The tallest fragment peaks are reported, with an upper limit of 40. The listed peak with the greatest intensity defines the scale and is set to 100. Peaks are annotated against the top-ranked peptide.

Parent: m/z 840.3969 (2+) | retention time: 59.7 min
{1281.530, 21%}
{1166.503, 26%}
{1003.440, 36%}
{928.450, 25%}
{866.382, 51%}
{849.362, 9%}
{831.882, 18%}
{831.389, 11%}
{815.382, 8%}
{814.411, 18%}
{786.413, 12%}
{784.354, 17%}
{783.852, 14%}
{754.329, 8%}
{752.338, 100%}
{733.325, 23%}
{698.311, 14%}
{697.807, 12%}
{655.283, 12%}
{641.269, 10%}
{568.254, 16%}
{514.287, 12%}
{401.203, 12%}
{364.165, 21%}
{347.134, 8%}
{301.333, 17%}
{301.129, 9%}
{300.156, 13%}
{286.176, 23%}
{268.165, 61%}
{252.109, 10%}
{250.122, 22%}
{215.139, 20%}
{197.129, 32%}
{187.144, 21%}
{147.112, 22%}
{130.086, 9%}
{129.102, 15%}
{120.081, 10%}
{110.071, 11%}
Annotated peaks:
- y1 +K, 147.112
- y2 +C, 250.122
- y3 +N, 364.165
- y5 +GF, 568.254
- y6 +S, 655.283
- y7 +P, 752.338
- y8 +N, 866.382
- y9 +H, 1003.440
- y10 +Y, 1166.503
- y11 +D, 1281.530
- y11^2, 641.269
- y12^2 +L, 697.807
- y13^2 +A, 733.325
- y14^2 +T, 783.852
- b2 +LT, 215.139
- b3 +A, 286.176
- b5 +LD, 514.287
- b7 +YH, 814.411
- b8 +N, 928.450
- y1-18, 129.102
- y1-17, 130.086
- y3-17, 347.134
- y8-17, 849.362
- b2-18, 197.129
- b3-18, 268.165
- a2, 187.144
- a7, 786.413
- parent-18^2, 831.389
- parent-17^2, 831.882
- HN internal, 252.109
- ALD internal, 300.156
- YH internal, 301.129
- TALD internal, 401.203
- imm H, 110.071
- imm F, 120.081
- y12^2 M+1, 698.311
- y14^2 M+1, 784.354
Top candidate: LTALDYHNPSGFNCK
Certainty: high, 99%
Mods: none; Chemical formula: C74H110N20O23S; Calculated mass: 1678.7773 Da; Precursor mass error: +1.1 ppm; Matched intensity: 96%; Backbone bonds with an ion: 13 of 14; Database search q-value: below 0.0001; Source protein: RNA transcription, translation and transport factor protein (RTRAF, Q9CQE8); Taxon: Mus musculus

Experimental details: Sampled organism(s): Mus musculus. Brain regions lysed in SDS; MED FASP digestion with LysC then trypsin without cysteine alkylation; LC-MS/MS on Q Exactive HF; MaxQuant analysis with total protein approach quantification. Sample conditions: strain: C57BL/10J; extract: SDS lysate, MED FASP LysC and trypsin digest. The digestion used trypsin. The measurements used Q Exactive HF as the mass spectrometer and HCD for fragmentation.